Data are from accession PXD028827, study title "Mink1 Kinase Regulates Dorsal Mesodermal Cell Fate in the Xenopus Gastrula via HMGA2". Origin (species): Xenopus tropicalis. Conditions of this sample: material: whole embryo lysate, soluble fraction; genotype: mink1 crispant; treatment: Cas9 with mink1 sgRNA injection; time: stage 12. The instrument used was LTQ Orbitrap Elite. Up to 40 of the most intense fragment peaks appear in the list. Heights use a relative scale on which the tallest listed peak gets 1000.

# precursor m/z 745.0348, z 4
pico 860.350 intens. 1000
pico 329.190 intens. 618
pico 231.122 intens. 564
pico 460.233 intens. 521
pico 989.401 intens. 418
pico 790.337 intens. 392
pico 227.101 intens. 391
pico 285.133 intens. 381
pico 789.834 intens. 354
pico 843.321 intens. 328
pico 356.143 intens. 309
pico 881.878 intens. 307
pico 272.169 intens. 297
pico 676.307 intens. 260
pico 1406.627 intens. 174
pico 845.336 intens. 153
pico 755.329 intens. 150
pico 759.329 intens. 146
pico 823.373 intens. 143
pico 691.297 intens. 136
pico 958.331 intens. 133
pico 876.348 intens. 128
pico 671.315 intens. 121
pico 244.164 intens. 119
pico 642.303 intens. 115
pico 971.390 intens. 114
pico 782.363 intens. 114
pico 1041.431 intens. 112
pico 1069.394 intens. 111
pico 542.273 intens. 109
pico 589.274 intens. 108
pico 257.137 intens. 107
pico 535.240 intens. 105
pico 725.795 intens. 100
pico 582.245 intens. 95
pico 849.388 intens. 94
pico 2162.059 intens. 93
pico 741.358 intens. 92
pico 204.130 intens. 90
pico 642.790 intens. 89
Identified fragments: nothing assigned
ID: not identified